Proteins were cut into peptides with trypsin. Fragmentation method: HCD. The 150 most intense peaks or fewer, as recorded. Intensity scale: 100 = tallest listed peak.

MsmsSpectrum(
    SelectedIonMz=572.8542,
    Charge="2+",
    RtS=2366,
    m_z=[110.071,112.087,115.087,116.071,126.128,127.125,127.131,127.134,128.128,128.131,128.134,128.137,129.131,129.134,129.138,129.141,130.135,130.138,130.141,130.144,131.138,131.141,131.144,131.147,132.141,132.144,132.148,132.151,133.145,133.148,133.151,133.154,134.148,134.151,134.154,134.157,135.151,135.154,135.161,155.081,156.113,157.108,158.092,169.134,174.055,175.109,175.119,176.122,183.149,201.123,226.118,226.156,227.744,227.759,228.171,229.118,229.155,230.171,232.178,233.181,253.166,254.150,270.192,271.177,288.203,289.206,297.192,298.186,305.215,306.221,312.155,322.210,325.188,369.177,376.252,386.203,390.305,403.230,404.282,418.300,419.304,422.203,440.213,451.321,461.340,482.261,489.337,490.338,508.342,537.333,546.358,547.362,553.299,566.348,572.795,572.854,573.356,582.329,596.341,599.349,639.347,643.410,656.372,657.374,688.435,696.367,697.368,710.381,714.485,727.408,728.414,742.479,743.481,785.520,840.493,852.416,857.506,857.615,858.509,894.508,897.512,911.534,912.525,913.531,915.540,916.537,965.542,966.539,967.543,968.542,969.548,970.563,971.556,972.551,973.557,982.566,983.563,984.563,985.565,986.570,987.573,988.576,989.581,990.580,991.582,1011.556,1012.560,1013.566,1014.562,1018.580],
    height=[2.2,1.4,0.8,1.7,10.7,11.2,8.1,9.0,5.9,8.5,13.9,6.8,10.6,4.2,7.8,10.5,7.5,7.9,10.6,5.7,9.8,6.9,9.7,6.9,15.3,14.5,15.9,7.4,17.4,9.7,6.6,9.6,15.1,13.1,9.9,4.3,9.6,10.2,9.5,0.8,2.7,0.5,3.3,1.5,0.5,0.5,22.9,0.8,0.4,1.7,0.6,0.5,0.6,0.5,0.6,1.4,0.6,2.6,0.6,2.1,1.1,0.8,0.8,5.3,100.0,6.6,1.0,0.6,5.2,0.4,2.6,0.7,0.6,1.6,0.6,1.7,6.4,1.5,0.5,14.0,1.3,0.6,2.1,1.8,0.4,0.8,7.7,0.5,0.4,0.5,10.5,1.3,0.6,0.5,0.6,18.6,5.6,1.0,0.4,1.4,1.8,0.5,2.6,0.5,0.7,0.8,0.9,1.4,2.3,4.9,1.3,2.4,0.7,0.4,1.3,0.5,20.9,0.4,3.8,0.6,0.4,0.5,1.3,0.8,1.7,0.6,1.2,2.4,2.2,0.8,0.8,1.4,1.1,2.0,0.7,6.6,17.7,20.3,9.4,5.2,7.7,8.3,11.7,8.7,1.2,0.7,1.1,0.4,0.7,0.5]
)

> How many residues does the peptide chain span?
A total of 8 residues.

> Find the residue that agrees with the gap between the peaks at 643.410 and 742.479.
The step is 99.069; valine (V) has residue mass 99.068 and matches it.

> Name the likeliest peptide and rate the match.
[TMTpro]-IAGPVDIR (confidence 99%)

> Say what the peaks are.
ion	m/z
y1	175.119
y2	288.203
y3	403.230
y5	599.349
y6	656.372
y7	727.408
b1	418.300
b2	489.337
b3	546.358
b4	643.410
b5	742.479
b6	857.506
y1-H2O	157.108
y1-NH3	158.092
y2-H2O	270.192
y2-NH3	271.177
y3-NH3	386.203
y5-NH3	582.329
y6-NH3	639.347
y7-NH3	710.381
a1	390.305
a2	461.340
a5	714.485
precursor^2	572.854
int. GP	155.081
int. DI-CO	201.123
int. AGP	226.118
int. DI	229.118
int. GPV	254.150
int. PVD	312.155
int. AGPV	325.188
int. GPVD	369.177
R-NH3 immonium	112.087
intact tag	305.215
reporter	126.128
reporter	127.125
reporter	127.131
reporter	127.134
reporter	128.128
reporter	128.131
reporter	128.134
reporter	128.137
reporter	129.131
reporter	129.134
reporter	129.138
reporter	129.141
reporter	130.135
reporter	130.138
reporter	130.141
reporter	130.144
reporter	131.138
reporter	131.141
reporter	131.144
reporter	131.147
reporter	132.141
reporter	132.144
reporter	132.148
reporter	132.151
reporter	133.145
reporter	133.148
reporter	133.151
reporter	133.154
reporter	134.148
reporter	134.151
reporter	134.154
reporter	134.157
reporter	135.151
reporter	135.154
reporter	135.161
y1+i	176.122
y2+i	289.206
intact tag+i	306.221
b1+i	419.304
b2+i	490.338
b3+i	547.362
precursor^2+i	573.356
y6+i	657.374
y7+i	728.414
b5+i	743.481
b6+i	858.509

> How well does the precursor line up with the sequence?
The m/z calculates to 572.8541, so the error is +0.2 ppm.

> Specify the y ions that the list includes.
y1, y2, y3, y5, y6 and y7.

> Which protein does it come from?
RNA-binding protein 12B (RBM12B, Q8IXT5), residues 13 to 20.

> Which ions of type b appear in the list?
b1, b2, b3, b4, b5 and b6.